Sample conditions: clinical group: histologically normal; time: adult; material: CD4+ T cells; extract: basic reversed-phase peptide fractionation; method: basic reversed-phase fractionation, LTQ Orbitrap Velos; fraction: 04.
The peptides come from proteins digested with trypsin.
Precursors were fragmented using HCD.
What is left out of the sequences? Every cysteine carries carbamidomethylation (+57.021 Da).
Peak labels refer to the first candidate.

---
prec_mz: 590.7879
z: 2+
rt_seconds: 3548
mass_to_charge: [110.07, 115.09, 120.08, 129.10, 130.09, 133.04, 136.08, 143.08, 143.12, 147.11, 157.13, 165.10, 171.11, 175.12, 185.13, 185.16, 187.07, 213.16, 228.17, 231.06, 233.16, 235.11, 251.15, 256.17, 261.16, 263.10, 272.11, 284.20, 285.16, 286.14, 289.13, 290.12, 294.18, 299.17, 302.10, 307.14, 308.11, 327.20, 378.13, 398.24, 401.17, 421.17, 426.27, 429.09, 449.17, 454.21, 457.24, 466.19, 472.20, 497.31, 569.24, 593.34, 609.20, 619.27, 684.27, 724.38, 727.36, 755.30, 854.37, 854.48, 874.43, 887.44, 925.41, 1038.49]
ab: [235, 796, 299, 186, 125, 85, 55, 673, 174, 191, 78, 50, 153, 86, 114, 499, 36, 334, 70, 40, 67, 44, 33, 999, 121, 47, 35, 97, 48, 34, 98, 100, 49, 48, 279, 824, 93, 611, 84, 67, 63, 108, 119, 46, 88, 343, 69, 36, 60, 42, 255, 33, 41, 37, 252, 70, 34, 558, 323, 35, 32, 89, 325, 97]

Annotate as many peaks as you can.
256.17 -> b2 | 307.14 -> y2 | 115.09 -> a1 | 143.08 -> b1 | 327.20 -> b3 | 755.30 -> y6 | 454.21 -> y3 | 925.41 -> y8 | 854.37 -> y7 | 120.08 -> immonium F | 302.10 -> ADD internal | 569.24 -> y4 | 684.27 -> y5 | 147.11 -> y1 | 129.10 -> y1-H2O | 143.12 -> AV-CO internal | 171.11 -> AV internal | 130.09 -> y1-NH3 | 426.27 -> b4 | 185.13 -> IA internal | 290.12 -> y2-NH3 | 289.13 -> y2-H2O | 1038.49 -> y9 | 284.20 -> IAV internal | 308.11 -> FC internal | 449.17 -> ADDF internal | 133.04 -> immonium C(cam) | 378.13 -> DDF internal | 157.13 -> IA-CO internal | 228.17 -> a2 | 401.17 -> VADD internal | 263.10 -> DF internal | 235.11 -> DF-CO internal | 497.31 -> b5 | 231.06 -> DD internal | 187.07 -> AD internal | 286.14 -> VAD internal | 727.36 -> b7 | 874.43 -> b8

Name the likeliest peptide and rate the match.
#1 [Carbamyl]-VIAVADDFCK: confident